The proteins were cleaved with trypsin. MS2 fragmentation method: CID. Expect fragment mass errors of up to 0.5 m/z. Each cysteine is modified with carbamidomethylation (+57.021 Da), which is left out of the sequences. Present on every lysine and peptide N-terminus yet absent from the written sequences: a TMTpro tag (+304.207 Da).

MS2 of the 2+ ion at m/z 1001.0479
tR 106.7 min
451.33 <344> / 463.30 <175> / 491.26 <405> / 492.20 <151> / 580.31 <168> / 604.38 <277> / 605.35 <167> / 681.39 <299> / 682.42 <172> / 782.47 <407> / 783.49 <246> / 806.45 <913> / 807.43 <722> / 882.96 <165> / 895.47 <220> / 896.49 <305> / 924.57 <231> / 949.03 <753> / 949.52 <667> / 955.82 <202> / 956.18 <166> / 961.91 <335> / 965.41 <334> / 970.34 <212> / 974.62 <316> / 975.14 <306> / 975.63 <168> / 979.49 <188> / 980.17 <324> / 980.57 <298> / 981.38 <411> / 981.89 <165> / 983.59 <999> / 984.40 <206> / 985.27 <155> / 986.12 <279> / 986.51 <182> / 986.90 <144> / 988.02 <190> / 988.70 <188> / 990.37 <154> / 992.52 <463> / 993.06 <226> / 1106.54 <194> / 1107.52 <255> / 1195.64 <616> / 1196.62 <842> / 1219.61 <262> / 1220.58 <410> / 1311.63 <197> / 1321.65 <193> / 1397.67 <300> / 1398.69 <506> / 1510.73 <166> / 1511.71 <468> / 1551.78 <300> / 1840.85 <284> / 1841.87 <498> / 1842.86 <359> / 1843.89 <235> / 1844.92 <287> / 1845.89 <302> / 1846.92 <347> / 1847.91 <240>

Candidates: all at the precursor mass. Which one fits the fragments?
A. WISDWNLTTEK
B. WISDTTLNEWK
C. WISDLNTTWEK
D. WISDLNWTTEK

Candidate A.

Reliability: almost certain, 99%
Explained peaks:
451.33: y(1)+
463.30: a(1)+
491.26: b(1)+
492.20: b(1)+ 13C
580.31: y(2)+
604.38: b(2)+
681.39: y(3)+
682.42: y(3)+ 13C
782.47: y(4)+
783.49: y(4)+ 13C
806.45: b(4)+
895.47: y(5)+
1106.54: b(6)+
1195.64: y(7)+
1219.61: b(7)+
1397.67: y(9)+
1510.73: y(10)+